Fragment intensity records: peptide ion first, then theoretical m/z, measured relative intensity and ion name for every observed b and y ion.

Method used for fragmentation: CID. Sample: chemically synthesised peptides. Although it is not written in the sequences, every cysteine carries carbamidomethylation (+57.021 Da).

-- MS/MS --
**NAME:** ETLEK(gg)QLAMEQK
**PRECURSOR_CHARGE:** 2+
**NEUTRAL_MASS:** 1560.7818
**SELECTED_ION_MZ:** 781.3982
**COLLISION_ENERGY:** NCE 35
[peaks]
275.171	180 <y2>;
344.182	20 <b3>;
404.214	290 <y3>;
473.224	40 <b4>;
535.254	909 <y4>;
545.290	150 <y8++>;
606.292	999 <y5>;
609.811	200 <y9++>;
644.316	10 <b10++>;
666.353	470 <y10++>;
708.345	60 <b11++>;
715.362	689 <b5>;
716.877	140 <y11++>;
719.376	559 <y6>;
843.421	110 <b6>;
847.434	569 <y7>;
956.505	280 <b7>;
1027.542	300 <b8>;
1089.572	400 <y8>;
1158.582	260 <b9>;
1218.615	140 <y9>;
1287.625	170 <b10>;
1331.699	30 <y10>;
1415.683	100 <b11>

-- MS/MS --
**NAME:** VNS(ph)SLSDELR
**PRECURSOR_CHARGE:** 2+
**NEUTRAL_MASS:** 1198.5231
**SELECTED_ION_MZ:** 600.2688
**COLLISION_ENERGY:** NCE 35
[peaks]
175.119	20 <y1>;
214.119	100 <b2>;
288.203	110 <y2>;
381.117	40 <b3>;
417.246	100 <y3>;
468.149	40 <b4>;
493.713	40 <y8++>;
532.273	120 <y4>;
550.735	999 <y9++>;
581.233	60 <b5>;
619.305	509 <y5>;
668.265	20 <b6>;
732.389	150 <y6>;
783.292	40 <b7>;
819.421	110 <y7>;
912.335	20 <b8>;
986.419	150 <y8>;
1025.419	20 <b9>;
1100.462	10 <y9>

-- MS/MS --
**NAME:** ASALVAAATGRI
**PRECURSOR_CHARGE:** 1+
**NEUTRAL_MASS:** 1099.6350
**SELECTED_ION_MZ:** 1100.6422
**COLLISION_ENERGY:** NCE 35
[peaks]
513.303	118 <b6>;
584.340	118 <b7>;
588.346	59 <y6>;
655.377	59 <b8>;
942.573	59 <y10>;
969.548	999 <b11>

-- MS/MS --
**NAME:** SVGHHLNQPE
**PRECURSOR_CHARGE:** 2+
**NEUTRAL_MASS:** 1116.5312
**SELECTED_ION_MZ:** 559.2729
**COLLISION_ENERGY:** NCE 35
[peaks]
245.113	569 <y2>;
373.172	30 <y3>;
381.188	20 <b4>;
437.220	140 <b8++>;
466.223	180 <y8++>;
485.746	180 <b9++>;
487.215	50 <y4>;
515.757	10 <y9++>;
518.247	40 <b5>;
600.299	10 <y5>;
631.331	90 <b6>;
737.358	30 <y6>;
745.374	170 <b7>;
873.433	999 <b8>;
874.417	400 <y7>;
931.438	60 <y8>

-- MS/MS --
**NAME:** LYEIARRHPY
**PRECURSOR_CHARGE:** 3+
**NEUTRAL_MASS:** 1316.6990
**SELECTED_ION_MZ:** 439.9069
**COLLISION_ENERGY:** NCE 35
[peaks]
277.155	40 <b2>;
279.134	30 <y2>;
400.220	10 <y6++>;
456.762	70 <y7++>;
520.293	60 <b8++>;
521.283	999 <y8++>;
602.815	250 <y9++>

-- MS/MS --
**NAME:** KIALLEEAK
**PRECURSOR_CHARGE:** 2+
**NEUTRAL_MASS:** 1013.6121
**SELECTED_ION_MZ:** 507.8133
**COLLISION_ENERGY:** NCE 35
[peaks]
147.113	40 <y1>;
213.657	10 <b4++>;
218.150	270 <y2>;
242.186	120 <b2>;
295.163	20 <y5++>;
313.223	50 <b3>;
334.721	20 <b6++>;
347.193	90 <y3>;
351.705	10 <y6++>;
399.242	20 <b7++>;
426.307	60 <b4>;
434.761	40 <b8++>;
443.766	60 <y8++>;
476.235	150 <y4>;
539.392	60 <b5>;
589.319	180 <y5>;
668.434	190 <b6>;
702.403	150 <y6>;
773.440	999 <y7>;
797.477	430 <b7>;
868.514	100 <b8>;
886.524	729 <y8>

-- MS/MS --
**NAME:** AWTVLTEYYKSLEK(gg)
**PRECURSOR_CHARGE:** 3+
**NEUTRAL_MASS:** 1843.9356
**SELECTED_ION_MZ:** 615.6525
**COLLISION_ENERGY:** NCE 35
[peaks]
258.124	130 <b2>;
261.156	70 <y1>;
359.171	30 <b3>;
390.198	20 <y2>;
441.240	10 <y6++>;
458.240	10 <b4>;
503.282	10 <y3>;
522.772	40 <y7++>;
571.324	340 <b5>;
587.293	90 <y8++>;
590.314	70 <y4>;
637.817	70 <y9++>;
671.838	10 <b11++>;
672.372	20 <b6>;
694.359	140 <y10++>;
718.409	20 <y5>;
728.380	50 <b12++>;
743.893	190 <y11++>;
792.901	20 <b13++>;
794.417	999 <y12++>;
881.473	10 <y6>

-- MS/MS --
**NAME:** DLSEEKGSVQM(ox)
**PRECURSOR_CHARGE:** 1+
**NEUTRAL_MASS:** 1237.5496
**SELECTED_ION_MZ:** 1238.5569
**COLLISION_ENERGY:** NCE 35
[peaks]
445.193	20 <b4>;
480.212	20 <y4>;
537.234	60 <y5>;
574.235	240 <b5>;
665.329	250 <y6>;
702.330	140 <b6>;
759.352	280 <b7>;
794.371	260 <y7>;
846.384	380 <b8>;
923.414	70 <y8>;
945.452	999 <b9>;
1010.446	250 <y9>;
1073.511	739 <b10>;
1123.530	599 <y10>

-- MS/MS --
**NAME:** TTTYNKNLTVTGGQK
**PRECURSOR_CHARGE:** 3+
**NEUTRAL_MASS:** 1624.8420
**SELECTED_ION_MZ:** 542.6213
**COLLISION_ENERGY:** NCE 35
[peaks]
203.103	118 <b2>;
295.169	59 <y6++>;
345.693	88 <y7++>;
389.214	235 <y4>;
412.201	29 <b7++>;
468.743	147 <b8++>;
490.262	529 <y5>;
519.267	441 <b9++>;
568.801	88 <b10++>;
580.325	88 <y11++>;
581.257	29 <b5>;
589.330	558 <y6>;
619.325	206 <b11++>;
661.857	147 <y12++>;
690.378	470 <y7>;
709.352	59 <b6>;
712.381	999 <y13++>;
740.376	59 <b14++>;
762.904	88 <y14++>;
823.394	59 <b7>;
936.479	88 <b8>;
1037.526	29 <b9>

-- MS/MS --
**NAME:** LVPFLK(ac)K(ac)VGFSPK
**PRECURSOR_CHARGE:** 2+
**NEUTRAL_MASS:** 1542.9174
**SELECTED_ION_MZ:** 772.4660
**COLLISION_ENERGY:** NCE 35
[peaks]
244.166	10 <y2>;
331.198	40 <y3>;
478.266	20 <y4>;
535.287	40 <y5>;
570.365	10 <b5>;
634.356	20 <y6>;
666.390	999 <y11++>;
715.924	10 <y12++>;
740.471	20 <b6>;
804.461	20 <y7>;
910.576	20 <b7>;
974.567	20 <y8>;
1009.644	40 <b8>;
1066.666	30 <b9>;
1087.651	10 <y9>;
1213.734	70 <b10>;
1300.766	40 <b11>;
1331.772	40 <y11>